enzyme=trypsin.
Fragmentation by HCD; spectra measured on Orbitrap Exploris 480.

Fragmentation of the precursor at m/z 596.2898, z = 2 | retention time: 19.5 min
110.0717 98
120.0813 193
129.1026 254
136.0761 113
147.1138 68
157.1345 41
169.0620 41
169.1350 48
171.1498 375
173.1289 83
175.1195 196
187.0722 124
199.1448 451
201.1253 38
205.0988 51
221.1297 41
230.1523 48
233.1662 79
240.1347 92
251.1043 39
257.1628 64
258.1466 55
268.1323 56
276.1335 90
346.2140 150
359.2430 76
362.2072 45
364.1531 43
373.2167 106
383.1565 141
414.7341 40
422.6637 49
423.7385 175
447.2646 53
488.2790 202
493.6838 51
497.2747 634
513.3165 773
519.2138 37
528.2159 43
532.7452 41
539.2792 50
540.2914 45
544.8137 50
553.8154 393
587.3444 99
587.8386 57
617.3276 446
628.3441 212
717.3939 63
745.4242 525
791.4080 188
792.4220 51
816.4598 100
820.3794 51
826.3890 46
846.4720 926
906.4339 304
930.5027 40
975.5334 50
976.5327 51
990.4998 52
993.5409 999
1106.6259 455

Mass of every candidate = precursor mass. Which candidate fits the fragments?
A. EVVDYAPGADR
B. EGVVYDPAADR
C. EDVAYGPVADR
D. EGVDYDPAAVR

Answer D: EGVDYDPAAVR.

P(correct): 99%
Identified fragments:
136.0761  imm(Y)
169.0620  b2-H2O
175.1195  y1
187.0722  b2
240.1347  int. PAA
257.1628  y5^2+
258.1466  a3
268.1323  b3-H2O
383.1565  b4-H2O
513.3165  y5
628.3441  y6
791.4080  y7
906.4339  y8